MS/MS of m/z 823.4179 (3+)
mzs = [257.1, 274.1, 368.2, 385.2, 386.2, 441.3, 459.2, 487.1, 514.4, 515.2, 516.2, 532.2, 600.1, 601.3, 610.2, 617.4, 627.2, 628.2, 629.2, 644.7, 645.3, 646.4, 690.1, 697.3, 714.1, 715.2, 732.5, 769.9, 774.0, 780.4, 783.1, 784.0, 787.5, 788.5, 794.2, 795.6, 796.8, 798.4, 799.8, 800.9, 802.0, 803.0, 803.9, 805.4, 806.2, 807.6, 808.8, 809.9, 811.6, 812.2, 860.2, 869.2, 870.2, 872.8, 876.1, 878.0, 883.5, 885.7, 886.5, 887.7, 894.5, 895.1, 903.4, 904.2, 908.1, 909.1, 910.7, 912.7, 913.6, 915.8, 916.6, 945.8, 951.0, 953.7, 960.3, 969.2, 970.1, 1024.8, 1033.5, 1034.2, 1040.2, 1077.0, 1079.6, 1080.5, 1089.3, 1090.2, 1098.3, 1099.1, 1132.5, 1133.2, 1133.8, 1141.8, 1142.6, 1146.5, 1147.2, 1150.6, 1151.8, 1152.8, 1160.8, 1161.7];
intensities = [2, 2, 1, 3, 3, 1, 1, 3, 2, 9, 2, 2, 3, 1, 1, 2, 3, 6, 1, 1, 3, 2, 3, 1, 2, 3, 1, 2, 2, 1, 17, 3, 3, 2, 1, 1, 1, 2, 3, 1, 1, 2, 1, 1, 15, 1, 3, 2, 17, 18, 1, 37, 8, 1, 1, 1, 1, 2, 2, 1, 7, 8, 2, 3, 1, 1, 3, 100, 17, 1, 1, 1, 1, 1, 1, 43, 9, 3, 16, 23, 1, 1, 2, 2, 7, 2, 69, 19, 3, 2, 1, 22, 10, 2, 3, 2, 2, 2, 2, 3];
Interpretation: WSEELSTAWEVAYEGLASAIKK - 99%
Chemical formula: C113H170N26O36
Matched intensity: 55%
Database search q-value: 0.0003
What each peak is:
* 617.4 = y_6
* 787.5 = y_8
* 1079.6 = y_10
* 690.1 = y_13++
* 783.1 = y_14++
* 869.2 = y_16++
* 912.7 = y_17++
* 969.2 = y_18++
* 1033.5 = y_19++
* 1098.3 = y_20++
* 1141.8 = y_21++
* 532.2 = b_4
* 645.3 = b_5
* 1161.7 = b_21++
* 515.2 = b_4-NH3
* 627.2 = b_5-H2O
* 886.5 = b_8-H2O
* 516.2 = b_4-NH3 M+1
* 788.5 = y_8 M+1
* 1080.5 = y_10 M+1

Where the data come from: Organism of origin: Lathyrus oleraceus. The study compares root proteome responses of a highly symbiotically responsive pea genotype (k-8274) and a low-responsive genotype (k-3358) grown in non-sterile soil. Plants were left uninoculated, given mineral nitrogen, inoculated with rhizobia, or co-inoculated with rhizobia and arbuscular mycorrhizal fungi, and roots were harvested after four weeks. This deposit holds only a subset of runs (control and rhizobia plus AMF). Roots ground frozen, phenol extraction with methanol/ammonium acetate precipitation, TCEP/iodoacetamide, trypsin digestion, C18 stage-tip cleanup; label-free nanoLC (PepMap C18) DDA on LTQ-Orbitrap XL. Conditions of this sample: strain: k-3358 (low responsive); material: root; treatment: non-inoculated control; time: 4 weeks growth; medium: non-sterile soil. The sample was digested using trypsin. Ion dissociation was performed by CID. Fragments were measured at unit resolution, so match them within 0.5 m/z.